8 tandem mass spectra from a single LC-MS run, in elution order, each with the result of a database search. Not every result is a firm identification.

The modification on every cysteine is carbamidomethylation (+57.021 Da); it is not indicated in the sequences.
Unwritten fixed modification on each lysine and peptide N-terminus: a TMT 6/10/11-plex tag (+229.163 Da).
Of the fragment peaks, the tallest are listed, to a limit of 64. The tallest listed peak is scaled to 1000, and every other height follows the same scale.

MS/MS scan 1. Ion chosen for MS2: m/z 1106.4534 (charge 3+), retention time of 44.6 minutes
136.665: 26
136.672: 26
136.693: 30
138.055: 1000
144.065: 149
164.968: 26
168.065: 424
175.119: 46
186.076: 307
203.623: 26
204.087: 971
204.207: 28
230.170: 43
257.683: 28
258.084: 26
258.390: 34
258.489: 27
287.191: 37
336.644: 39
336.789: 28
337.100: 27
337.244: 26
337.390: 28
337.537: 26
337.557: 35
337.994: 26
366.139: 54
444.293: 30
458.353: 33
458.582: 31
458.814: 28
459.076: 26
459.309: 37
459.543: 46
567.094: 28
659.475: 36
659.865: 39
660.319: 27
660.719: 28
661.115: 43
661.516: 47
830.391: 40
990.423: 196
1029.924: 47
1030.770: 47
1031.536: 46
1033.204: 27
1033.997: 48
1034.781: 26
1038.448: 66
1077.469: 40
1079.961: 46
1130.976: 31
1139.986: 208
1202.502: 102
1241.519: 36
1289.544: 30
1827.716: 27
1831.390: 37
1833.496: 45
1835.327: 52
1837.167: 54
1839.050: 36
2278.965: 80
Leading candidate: GPNCSEPDCPGNCNLR, glycosylated (about 1241 Da of glycan, composition uncertain)
Estimated confidence: fairly confident, 90%
Observed mass: 3316.338 Da
Annotated peaks:
- HexNAc fragment oxonium, 138.055
- HexNAc fragment oxonium, 144.065
- HexNAc-2H2O oxonium, 168.065
- y1, 175.119
- HexNAc-H2O oxonium, 186.076
- HexNAc oxonium, 204.087
- whole tag, 230.170
- b1, 287.191
- HexHexNAc oxonium, 366.139
- y7, 830.391
- y8, 990.423
- Y0++, 1038.448
- Y1++, 1139.986
- y10, 1202.502
- Y2++, 1241.519
- Y1, 2278.965

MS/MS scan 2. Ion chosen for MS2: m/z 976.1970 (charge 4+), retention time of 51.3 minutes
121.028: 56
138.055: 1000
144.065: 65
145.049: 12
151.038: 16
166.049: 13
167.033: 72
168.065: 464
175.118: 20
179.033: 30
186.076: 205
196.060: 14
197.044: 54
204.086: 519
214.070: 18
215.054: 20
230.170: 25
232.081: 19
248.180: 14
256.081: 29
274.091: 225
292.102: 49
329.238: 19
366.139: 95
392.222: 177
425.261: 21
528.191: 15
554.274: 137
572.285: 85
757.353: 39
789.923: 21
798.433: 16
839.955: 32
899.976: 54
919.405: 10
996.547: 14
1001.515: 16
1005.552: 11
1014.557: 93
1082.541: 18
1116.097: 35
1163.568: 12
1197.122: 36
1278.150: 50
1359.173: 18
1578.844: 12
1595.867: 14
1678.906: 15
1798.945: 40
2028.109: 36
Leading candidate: VVNSTTGPGEHLR with an N-glycan of about 2305 Da, composition not settled, taking the precursor as the M+1 isotope peak
Estimated confidence: fairly confident, 90%
Observed mass: 3900.759 Da
Annotated peaks:
- HexNAc fragment oxonium, 138.055
- HexNAc fragment oxonium, 144.065
- HexNAc-2H2O oxonium, 168.065
- y1, 175.118
- HexNAc-H2O oxonium, 186.076
- HexNAc oxonium, 204.086
- whole tag, 230.170
- b1, 329.238
- HexHexNAc oxonium, 366.139
- y3, 425.261
- Hex2HexNAc oxonium, 528.191
- Y0++, 798.433
- Y1++, 899.976
- Y2++, 1001.515
- Y3++, 1082.541
- Y4++, 1163.568
- Y0, 1595.867
- Y1, 1798.945

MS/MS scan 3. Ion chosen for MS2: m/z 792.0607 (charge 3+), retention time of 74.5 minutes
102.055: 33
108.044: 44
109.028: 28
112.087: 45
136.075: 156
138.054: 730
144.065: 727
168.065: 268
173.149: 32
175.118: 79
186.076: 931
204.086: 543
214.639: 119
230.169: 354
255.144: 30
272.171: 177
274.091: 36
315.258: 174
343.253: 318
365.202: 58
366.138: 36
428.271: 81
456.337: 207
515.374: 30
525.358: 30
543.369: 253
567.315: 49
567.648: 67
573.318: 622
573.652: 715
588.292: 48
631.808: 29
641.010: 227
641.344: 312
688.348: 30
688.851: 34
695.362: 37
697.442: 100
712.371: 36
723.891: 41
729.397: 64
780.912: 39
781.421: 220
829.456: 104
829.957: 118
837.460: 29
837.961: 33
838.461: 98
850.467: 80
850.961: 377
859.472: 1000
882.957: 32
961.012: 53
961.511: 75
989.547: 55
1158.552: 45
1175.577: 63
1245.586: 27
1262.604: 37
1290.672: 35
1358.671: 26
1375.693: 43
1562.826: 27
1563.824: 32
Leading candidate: ILSPGYEATERPR plus O-linked sugar of composition HexNAc1Hex1NeuAc1 (+656.228 Da), site not determined
Estimated confidence: fairly confident, 90%
Observed mass: 2373.160 Da
Annotated peaks:
- imm. E, 102.055
- imm. R-NH3, 112.087
- imm. Y, 136.075
- HexNAc fragment oxonium, 138.054
- HexNAc fragment oxonium, 144.065
- HexNAc-2H2O oxonium, 168.065
- y1, 175.118
- HexNAc-H2O oxonium, 186.076
- HexNAc oxonium, 204.086
- y3++, 214.639
- whole tag, 230.169
- y2-NH3, 255.144
- y2, 272.171
- NeuAc-H2O oxonium, 274.091
- a1, 315.258
- b1, 343.253
- y6++, 365.202
- HexHexNAc oxonium, 366.138
- y3, 428.271
- b2, 456.337
- a3, 515.374
- b3-H2O, 525.358
- b3, 543.369
- Y0+++, 573.318
- Y0+++ isotope, 573.652
- y10++, 588.292
- y11++, 631.808
- Y1+++, 641.010
- Y1+++ isotope, 641.344
- y12++, 688.348
- y12++ isotope, 688.851
- b5, 697.442
- y6-NH3, 712.371
- b11++, 723.891
- y6, 729.397
- Y0++, 859.472
- Y1++, 961.012
- Y1++ isotope, 961.511
- b7, 989.547
- y10-NH3, 1158.552
- y10, 1175.577
- y11-NH3, 1245.586
- y11, 1262.604
- b10, 1290.672
- y12-NH3, 1358.671
- y12, 1375.693

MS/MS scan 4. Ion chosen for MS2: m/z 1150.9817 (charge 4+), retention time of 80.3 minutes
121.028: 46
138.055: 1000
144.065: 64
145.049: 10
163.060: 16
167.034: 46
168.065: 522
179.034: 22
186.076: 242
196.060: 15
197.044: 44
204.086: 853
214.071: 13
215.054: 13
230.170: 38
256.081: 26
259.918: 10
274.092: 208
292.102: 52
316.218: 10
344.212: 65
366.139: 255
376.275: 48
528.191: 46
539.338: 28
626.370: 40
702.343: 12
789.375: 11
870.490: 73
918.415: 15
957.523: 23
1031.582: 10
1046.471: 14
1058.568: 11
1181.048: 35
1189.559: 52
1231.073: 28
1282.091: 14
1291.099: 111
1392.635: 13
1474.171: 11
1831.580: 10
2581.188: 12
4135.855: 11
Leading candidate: NPCTSEQNCTSPFSYK plus an N-glycan near 2223 Da; its composition is open
Estimated confidence: fairly confident, 90%
Observed mass: 4599.898 Da
Annotated peaks:
- HexNAc fragment oxonium, 138.055
- HexNAc fragment oxonium, 144.065
- HexNAc-2H2O oxonium, 168.065
- HexNAc-H2O oxonium, 186.076
- HexNAc oxonium, 204.086
- whole tag, 230.170
- a1, 316.218
- b1, 344.212
- HexHexNAc oxonium, 366.139
- y1, 376.275
- Hex2HexNAc oxonium, 528.191
- y2, 539.338
- y3, 626.370
- b4, 702.343
- b5, 789.375
- y5, 870.490
- b6, 918.415
- y6, 957.523
- b7, 1046.471
- y7, 1058.568
- Y0++, 1189.559
- Y1++, 1291.099
- Y2++, 1392.635
- Y1, 2581.188

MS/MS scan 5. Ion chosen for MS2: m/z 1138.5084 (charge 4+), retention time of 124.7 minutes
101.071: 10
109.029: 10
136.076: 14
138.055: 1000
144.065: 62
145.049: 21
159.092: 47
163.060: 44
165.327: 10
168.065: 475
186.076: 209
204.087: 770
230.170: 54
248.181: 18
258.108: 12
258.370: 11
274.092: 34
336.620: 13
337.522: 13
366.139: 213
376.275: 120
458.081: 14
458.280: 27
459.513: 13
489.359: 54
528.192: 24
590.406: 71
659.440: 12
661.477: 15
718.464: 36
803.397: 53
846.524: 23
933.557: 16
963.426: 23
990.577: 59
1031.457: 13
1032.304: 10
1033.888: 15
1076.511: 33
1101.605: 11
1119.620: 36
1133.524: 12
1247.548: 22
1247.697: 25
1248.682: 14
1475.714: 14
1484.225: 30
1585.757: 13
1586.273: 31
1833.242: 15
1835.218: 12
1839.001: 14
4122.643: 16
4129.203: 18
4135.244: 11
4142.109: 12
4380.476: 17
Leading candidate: LDETDCLGN[Glycan:HexNAc3Hex6]WTWQEGSQQTLK with an M+2 precursor
Estimated confidence: fairly confident, 90%
Mods: an N-glycan of composition HexNAc3Hex6 on N9
Explained intensity: 87%
Source protein: Intercellular adhesion molecule 1 (Icam1, P13597)
Organism: Mus musculus
Observed mass: 4550.004 Da (M+2 peak)
Stretches of unproven order: L1-D2, E3-D5, N9-Q13
Annotated peaks:
- imm. Q, 101.071
- HexNAc fragment oxonium, 138.055
- HexNAc fragment oxonium, 144.065
- imm. W, 159.092
- HexNAc-2H2O oxonium, 168.065
- HexNAc-H2O oxonium, 186.076
- HexNAc oxonium, 204.087
- whole tag, 230.170
- internal QE, 258.108
- HexHexNAc oxonium, 366.139
- y1, 376.275
- b2, 458.280
- y2, 489.359
- Hex2HexNAc oxonium, 528.192
- y3, 590.406
- y4, 718.464
- b5, 803.397
- y5, 846.524
- y6, 933.557
- b6, 963.426
- y7, 990.577
- b7, 1076.511
- y8-H2O, 1101.605
- y8, 1119.620
- b8, 1133.524
- Y0++, 1484.225
- Y1++, 1585.757

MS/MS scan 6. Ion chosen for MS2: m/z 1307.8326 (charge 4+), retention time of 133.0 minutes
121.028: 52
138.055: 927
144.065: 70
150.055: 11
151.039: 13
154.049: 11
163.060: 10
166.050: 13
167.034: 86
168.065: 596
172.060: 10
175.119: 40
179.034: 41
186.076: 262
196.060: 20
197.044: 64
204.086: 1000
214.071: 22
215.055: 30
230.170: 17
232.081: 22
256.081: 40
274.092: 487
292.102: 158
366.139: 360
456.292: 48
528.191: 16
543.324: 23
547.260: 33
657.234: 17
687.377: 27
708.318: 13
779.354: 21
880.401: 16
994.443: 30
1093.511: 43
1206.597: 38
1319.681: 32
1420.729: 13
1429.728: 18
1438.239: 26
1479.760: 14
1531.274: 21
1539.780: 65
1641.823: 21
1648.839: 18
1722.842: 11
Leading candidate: unknown
Observed mass: 5227.301 Da

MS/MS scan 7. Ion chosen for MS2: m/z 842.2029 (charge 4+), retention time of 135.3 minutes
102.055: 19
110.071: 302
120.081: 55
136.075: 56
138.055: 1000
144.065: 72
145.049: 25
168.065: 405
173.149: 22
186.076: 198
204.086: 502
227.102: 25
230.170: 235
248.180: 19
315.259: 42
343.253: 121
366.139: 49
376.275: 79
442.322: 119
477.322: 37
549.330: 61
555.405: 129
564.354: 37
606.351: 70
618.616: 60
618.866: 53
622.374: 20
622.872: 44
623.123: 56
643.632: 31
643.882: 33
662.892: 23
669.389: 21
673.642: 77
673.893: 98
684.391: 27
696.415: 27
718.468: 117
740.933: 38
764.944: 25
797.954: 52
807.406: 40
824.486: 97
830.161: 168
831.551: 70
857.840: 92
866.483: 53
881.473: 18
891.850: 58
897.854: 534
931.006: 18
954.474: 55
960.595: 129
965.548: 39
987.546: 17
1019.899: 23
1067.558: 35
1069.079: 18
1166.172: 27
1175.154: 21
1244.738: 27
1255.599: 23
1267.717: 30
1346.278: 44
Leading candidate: LVLYLEHNLEKNSTK carrying about 876 Da of N-glycan of unsettled composition, taking the precursor as the M+1 isotope peak
Estimated confidence: fairly confident, 90%
Observed mass: 3364.782 Da
Annotated peaks:
- imm. E, 102.055
- imm. H, 110.071
- imm. Y, 136.075
- HexNAc fragment oxonium, 138.055
- HexNAc fragment oxonium, 144.065
- HexNAc-2H2O oxonium, 168.065
- HexNAc-H2O oxonium, 186.076
- HexNAc oxonium, 204.086
- whole tag, 230.170
- a1, 315.259
- b1, 343.253
- HexHexNAc oxonium, 366.139
- y1, 376.275
- b2, 442.322
- y2, 477.322
- b7++, 549.330
- b3, 555.405
- y3, 564.354
- b8++, 606.351
- Y0++++, 622.872
- Y0++++ isotope, 623.123
- b9++, 662.892
- Y1++++, 673.642
- Y1++++ isotope, 673.893
- y8++, 696.415
- b4, 718.468
- y9++, 764.944
- Y0+++, 830.161
- b5, 831.551
- Y1+++, 897.854
- b6, 960.595
- Y2+++, 965.548
- Y0++, 1244.738
- Y1++, 1346.278

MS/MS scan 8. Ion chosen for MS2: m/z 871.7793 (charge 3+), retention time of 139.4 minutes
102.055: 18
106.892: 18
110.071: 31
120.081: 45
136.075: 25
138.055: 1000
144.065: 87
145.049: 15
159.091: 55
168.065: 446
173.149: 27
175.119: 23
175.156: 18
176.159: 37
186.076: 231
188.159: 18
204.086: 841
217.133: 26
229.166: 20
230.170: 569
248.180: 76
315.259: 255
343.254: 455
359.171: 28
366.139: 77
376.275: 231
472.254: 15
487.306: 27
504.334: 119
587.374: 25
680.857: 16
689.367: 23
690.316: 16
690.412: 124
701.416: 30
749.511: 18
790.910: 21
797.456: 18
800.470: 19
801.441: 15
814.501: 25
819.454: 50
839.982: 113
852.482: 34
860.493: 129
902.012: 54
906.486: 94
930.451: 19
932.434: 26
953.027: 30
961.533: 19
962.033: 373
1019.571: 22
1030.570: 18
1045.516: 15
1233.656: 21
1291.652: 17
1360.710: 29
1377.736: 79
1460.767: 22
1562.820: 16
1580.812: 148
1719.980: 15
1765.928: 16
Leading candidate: IPFNLSEWQK plus an N-glycan near 892 Da; its composition is open, taking the precursor as the M+1 isotope peak
Estimated confidence: fairly confident, 90%
Observed mass: 2612.316 Da
Annotated peaks:
- imm. E, 102.055
- imm. F, 120.081
- HexNAc fragment oxonium, 138.055
- HexNAc fragment oxonium, 144.065
- imm. W, 159.091
- HexNAc-2H2O oxonium, 168.065
- HexNAc-H2O oxonium, 186.076
- HexNAc oxonium, 204.086
- whole tag, 230.170
- a1, 315.259
- b1, 343.254
- internal PFN, 359.171
- HexHexNAc oxonium, 366.139
- y1, 376.275
- internal PFNL, 472.254
- y2-NH3, 487.306
- y2, 504.334
- b3, 587.374
- y9-NH3++, 680.857
- y9++, 689.367
- y3, 690.412
- b4, 701.416
- y4-H2O, 801.441
- b5, 814.501
- y4, 819.454
- Y0++, 860.493
- y5, 906.486
- Y1++, 962.033
- y6, 1019.571
- b7, 1030.570
- y9-NH3, 1360.710
- y9, 1377.736
- Y0, 1719.980

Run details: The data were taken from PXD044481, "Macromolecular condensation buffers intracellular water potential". Sample source (organism): Mus musculus. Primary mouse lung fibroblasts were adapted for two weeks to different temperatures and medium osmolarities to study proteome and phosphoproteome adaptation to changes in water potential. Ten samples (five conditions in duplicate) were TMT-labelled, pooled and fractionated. The sample: material: primary lung fibroblasts; tmt channels: control, hypoosmotic, hyperosmotic, low temperature, high temperature (duplicates) mixed in one run. Digestion protease: trypsin. Fragmentation by HCD; spectra measured on Q Exactive.